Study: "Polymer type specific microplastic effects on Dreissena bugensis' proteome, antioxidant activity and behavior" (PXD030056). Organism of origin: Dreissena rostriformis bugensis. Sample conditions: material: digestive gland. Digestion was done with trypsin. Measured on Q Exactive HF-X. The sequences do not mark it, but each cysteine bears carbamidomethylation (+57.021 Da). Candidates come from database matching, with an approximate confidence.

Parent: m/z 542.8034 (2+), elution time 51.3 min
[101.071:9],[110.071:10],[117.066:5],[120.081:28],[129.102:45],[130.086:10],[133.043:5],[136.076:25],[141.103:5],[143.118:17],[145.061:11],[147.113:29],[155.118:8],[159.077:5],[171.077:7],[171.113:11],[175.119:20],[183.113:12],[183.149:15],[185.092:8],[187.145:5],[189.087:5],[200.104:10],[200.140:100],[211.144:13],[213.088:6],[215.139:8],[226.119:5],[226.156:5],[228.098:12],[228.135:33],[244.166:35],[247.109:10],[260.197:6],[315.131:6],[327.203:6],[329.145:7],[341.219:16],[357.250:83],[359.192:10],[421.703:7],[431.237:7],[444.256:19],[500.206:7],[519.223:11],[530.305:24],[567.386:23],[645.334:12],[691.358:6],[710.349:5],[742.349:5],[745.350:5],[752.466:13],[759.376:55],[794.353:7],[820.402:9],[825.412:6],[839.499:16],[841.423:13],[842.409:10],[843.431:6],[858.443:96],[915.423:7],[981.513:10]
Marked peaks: 101.071 (immonium Q) | 117.066 (a2) | 129.102 (y1-H2O) | 130.086 (y1-NH3) | 145.061 (b2) | 147.113 (y1) | 228.098 (b3-H2O) | 260.197 (y2) | 315.131 (b4-H2O) | 357.250 (y3) | 500.206 (b6-H2O) | 567.386 (y5) | 710.349 (b8-H2O) | 752.466 (y7) | 825.412 (b9) | 839.499 (y8)
Best match: SGTSGQPIPLK
Estimated confidence: confident, 99%
Formula: C47H81N13O16
Precursor mass error: -0.2 ppm
Intensity explained: 27%
Cleavages seen: 7 of 10
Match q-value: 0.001
From protein: Piwi (DPMN_150059, A0A9D4J1P3)
Residues: 172-182
Likely co-fragmented peptide: NIVNDVQQR/2 at m/z 543.29, with 175.119 (y1) | 228.135 (b2) | 327.203 (b3) | 431.237 (y3) | 530.305 (y4) | 645.334 (y5) | 759.376 (y6) | 858.443 (y7)